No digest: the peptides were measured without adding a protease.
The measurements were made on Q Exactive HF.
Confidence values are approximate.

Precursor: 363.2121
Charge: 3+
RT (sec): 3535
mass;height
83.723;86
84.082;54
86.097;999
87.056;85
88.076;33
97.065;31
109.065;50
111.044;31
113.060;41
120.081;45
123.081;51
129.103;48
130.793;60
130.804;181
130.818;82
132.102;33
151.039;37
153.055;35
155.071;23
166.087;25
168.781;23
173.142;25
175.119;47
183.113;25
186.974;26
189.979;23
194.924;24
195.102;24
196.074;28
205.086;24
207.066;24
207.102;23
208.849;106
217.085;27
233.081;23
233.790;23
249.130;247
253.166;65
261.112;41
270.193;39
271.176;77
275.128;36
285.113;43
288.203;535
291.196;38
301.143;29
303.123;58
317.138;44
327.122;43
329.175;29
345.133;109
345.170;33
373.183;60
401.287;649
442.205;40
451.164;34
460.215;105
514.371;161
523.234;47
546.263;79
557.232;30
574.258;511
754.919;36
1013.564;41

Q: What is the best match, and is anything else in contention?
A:
1) TRDSNIIRL | almost certain

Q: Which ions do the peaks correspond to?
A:
  132.102 y1
  288.203 y2
  401.287 y3
  514.371 y4
  373.183 b3
  460.215 b4
  574.258 b5
  270.193 y2-H2O
  271.176 y2-NH3
  442.205 b4-H2O
  557.232 b5-NH3
  546.263 a5
  86.097 immonium L/I
  87.056 immonium N

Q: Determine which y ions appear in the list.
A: y1, y2, y3 and y4.

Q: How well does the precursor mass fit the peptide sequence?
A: Error in ppm: -0.1 (calculated m/z 363.2121).

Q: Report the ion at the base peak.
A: m/z 86.097, ion immonium L/I, the immonium ion of leucine or isoleucine.